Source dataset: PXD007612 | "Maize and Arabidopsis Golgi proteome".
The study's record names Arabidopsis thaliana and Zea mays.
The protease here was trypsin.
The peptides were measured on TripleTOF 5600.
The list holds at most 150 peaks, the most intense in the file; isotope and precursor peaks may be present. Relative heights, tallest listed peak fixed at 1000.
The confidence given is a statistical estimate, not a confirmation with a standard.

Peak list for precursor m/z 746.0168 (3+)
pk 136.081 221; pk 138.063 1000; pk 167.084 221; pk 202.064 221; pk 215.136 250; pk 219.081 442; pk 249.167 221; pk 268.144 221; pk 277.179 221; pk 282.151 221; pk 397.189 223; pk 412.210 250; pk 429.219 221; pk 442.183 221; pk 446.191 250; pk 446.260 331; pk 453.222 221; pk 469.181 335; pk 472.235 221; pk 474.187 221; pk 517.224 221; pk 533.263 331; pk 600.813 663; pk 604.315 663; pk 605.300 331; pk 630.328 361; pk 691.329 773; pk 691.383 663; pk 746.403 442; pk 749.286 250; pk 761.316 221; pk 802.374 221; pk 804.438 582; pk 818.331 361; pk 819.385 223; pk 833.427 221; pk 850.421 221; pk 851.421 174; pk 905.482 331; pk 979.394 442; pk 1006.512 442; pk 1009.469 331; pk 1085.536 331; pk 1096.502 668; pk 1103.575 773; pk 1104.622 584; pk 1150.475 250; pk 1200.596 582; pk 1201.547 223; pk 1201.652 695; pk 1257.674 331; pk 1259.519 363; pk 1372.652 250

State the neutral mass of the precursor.
2235.029 Da, i.e. (m/z − 1.00728) × 3.

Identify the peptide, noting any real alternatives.
AM(ox)PSGGLSM(ox)DGPPTTLSGTGVDR
How sure: 99%

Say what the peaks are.
215.136 int. TL, 219.081 b2, 429.219 y4-NH3, 442.183 b5-H2O, 453.222 y9(2+), 517.224 b6, 600.813 y12(2+), 604.315 y6, 691.329 y7, 804.438 y8, 905.482 y9, 979.394 b10, 1006.512 y10, 1009.469 y21(2+), 1085.536 y11-H2O, 1103.575 y11, 1200.596 y12, 1257.674 y13, 1372.652 y14

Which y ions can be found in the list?
y6, y7, y8, y9, y10, y11, y12, y13, y14 and y21.

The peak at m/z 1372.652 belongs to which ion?
You are looking at y14 at m/z 1372.652, which corresponds to the last 14 residues (DGPPTTLSGTGVDR), charge 1+.